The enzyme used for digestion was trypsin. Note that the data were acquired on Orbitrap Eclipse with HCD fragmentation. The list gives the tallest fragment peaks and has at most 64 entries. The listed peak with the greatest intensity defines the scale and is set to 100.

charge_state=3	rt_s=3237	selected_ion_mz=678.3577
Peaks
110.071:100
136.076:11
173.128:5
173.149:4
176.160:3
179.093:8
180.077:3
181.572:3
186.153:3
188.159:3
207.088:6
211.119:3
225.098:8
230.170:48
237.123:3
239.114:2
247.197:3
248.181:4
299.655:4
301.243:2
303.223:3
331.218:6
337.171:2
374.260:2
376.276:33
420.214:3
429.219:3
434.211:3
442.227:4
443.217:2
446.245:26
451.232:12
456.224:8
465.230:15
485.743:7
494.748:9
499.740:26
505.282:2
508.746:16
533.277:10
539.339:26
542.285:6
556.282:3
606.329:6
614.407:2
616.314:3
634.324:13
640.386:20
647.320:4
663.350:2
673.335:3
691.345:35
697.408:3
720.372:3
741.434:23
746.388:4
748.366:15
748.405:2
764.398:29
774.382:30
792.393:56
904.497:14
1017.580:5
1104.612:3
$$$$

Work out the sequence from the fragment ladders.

Precursor m/z 678.3577, charge 3+, neutral mass 2032.051 Da.

The y series goes from the C-terminus, and its starting value is water plus a proton (19.018):
y1 376.276: +357.258 = K(+229.16)
y2 539.339: +163.063 = Y
y3 640.386: +101.047 = T
y4 741.434: +101.048 = T
y5 904.497: +163.063 = Y
y6 1017.580: +113.083 = L/I
y7 1104.612: +87.032 = S
Final y -> MH+: 928.45 = residues left unassigned

Here is the b series, read from the N-terminus and starting from a proton (1.007):
b1 331.218: +330.211 = T with the terminal +229.16
b2 446.245: +115.027 = D
b3 533.277: +87.032 = S
b4 634.324: +101.047 = T
b5 691.345: +57.021 = G
b6 792.393: +101.048 = T

Between the cleavages of b 792.393 and y 1104.612, by the precursor mass: 137.06 = H

The sequence assigned to this spectrum is [TMT6plex]-TDSTGTHSLYTTYK[TMT6plex], and its computed mass is 2032.052 Da. Caveat: nothing in these steps tells L from I.

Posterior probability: 0.99
What each peak is: Imm-H 110.071; Imm-Y 136.076; int HS-H2O 207.088; int TH-CO 211.119; int HS 225.098; intact tag 230.170; int TH 239.114; a(1) 303.223; b(1) 331.218; y(1) 376.276; b(2) 446.245; b(7)-H2O^2 456.224; b(7)^2 465.230; b(8)-H2O^2 499.740; a(3) 505.282; b(8)^2 508.746; b(3) 533.277; y(2) 539.339; b(9)-H2O^2 556.282; a(4) 606.329; b(4)-H2O 616.314; b(4) 634.324; y(3) 640.386; y(9)-NH3^2 663.350; b(5)-H2O 673.335; b(5) 691.345; y(4) 741.434; a(6) 764.398; b(6)-H2O 774.382; b(6) 792.393; y(5) 904.497; y(6) 1017.580; y(7) 1104.612